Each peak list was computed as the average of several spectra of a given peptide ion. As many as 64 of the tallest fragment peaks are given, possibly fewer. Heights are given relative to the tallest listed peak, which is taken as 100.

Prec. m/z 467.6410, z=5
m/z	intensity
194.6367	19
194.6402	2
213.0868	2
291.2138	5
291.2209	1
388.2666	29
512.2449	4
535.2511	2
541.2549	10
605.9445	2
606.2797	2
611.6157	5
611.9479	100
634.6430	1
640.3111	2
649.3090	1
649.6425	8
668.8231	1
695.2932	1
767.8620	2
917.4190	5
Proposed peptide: (itraq4)-NEC(cam)FLSHK(itraq4)DDSPDLPK(itraq4) (0.90)
Calculated mass: 2333.1687 Da; Order taken from the database: N1-F4, L5-D10, P12-D13
Peak annotations: 291.2138 y1; 388.2666 y2; 194.6367 y2++; 695.2932 b4; 767.8620 b10++; 512.2449 b10+++; 541.2549 b11+++; 917.4190 b13++; 611.9479 b13+++; 649.6425 b14+++; 213.0868 PD internal; 640.3111 HK(itraq4)DD internal

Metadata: Species of origin: Plasmodium falciparum. The spectra were recorded with HCD fragmentation.